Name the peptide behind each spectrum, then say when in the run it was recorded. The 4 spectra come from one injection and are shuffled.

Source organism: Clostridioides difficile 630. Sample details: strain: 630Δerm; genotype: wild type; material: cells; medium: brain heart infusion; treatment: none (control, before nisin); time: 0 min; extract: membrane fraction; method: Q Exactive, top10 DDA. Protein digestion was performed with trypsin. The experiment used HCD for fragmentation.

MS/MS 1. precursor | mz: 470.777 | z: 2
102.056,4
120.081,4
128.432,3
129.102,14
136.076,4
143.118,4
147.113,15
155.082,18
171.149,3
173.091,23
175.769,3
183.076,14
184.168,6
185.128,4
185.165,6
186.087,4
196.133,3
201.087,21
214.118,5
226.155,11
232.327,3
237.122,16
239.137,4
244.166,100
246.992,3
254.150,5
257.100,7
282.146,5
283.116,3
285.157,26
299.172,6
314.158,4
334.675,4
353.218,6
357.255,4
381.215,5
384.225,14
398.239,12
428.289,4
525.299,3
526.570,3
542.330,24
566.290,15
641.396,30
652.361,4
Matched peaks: 102.056 is a1; 129.102 is y1-H2O; 147.113 is y1; 173.091 is a2; 183.076 is b2-H2O; 185.128 is internal-AI; 186.087 is internal-NA; 201.087 is b2; 214.118 is internal-VN; 226.155 is y2-H2O; 244.166 is y2; 282.146 is b3-H2O; 285.157 is internal-VNA; 299.172 is internal-NAI; 381.215 is b4-H2O; 384.225 is internal-AVVN; 398.239 is internal-VNAI; 428.289 is y4; 525.299 is y5-NH3; 542.330 is y5; 566.290 is b6-H2O; 641.396 is y6
Best match: EAVVNAIPK
Certainty: very strong, 99%
Other contenders: none
Elution time: 18.7 minutes

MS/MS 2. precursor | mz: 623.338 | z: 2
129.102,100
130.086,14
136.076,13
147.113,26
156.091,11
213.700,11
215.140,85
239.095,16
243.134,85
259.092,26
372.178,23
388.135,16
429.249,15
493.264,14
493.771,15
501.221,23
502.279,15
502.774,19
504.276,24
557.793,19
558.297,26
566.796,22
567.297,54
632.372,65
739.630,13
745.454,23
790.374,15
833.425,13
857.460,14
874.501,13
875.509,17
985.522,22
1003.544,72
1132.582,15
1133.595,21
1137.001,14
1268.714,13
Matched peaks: 129.102 is y1-H2O; 130.086 is y1-NH3; 147.113 is y1; 215.140 is a2; 243.134 is b2; 259.092 is internal-EE; 372.178 is b3; 388.135 is internal-EEE; 429.249 is y4-H2O; 493.264 is y9-H2O²⁺; 493.771 is y9-NH3²⁺; 501.221 is b4; 502.279 is y9²⁺; 504.276 is y5; 557.793 is y10-H2O²⁺; 558.297 is y10-H2O²⁺ M+1; 566.796 is y10²⁺; 632.372 is y6; 745.454 is y7; 857.460 is y8-NH3; 874.501 is y8; 985.522 is y9-H2O; 1003.544 is y9; 1132.582 is y10; 1133.595 is y10 M+1
Best match: IEEEIKGATQK
Certainty: very strong, 99%
Other contenders: none
Elution time: 9.8 minutes

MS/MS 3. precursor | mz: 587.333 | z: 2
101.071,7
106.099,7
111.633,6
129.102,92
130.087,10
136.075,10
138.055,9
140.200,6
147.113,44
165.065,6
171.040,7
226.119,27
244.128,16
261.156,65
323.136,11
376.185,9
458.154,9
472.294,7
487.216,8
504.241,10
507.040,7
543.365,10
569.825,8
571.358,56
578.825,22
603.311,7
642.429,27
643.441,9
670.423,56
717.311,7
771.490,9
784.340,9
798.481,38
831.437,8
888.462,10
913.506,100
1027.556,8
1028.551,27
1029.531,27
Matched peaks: 101.071 is imm. Q; 129.102 is y1-H2O; 130.087 is y1-NH3; 147.113 is y1; 244.128 is y2-NH3; 261.156 is y2; 376.185 is y3; 472.294 is b4; 487.216 is y4-NH3; 504.241 is y4; 543.365 is a5; 571.358 is b5; 578.825 is p-NH3²⁺; 603.311 is y5; 642.429 is a6; 670.423 is b6; 798.481 is b7; 913.506 is b8; 1027.556 is b9
Best match: RLTTVVQDNK
Certainty: very strong, 99%
Other contenders: none
Elution time: 9.4 minutes

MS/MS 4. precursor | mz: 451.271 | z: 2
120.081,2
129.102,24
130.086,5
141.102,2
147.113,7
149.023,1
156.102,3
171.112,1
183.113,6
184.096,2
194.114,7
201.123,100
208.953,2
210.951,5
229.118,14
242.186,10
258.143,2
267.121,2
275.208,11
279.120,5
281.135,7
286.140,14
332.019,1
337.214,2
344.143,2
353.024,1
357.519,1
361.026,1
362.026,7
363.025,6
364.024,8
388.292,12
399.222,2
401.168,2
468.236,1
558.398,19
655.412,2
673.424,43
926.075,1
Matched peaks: 129.102 is y1-H2O; 130.086 is y1-NH3; 147.113 is y1; 171.112 is internal-GI; 201.123 is a2; 229.118 is b2; 242.186 is internal-LK; 275.208 is y2; 286.140 is internal-LDG; 337.214 is y6²⁺; 344.143 is b3; 388.292 is y3; 399.222 is internal-LDGI; 401.168 is b4; 558.398 is y5; 655.412 is y6-H2O; 673.424 is y6
Best match: DLDGILKK
Certainty: very strong, 99%
Other contenders: none
Elution time: 27.0 minutes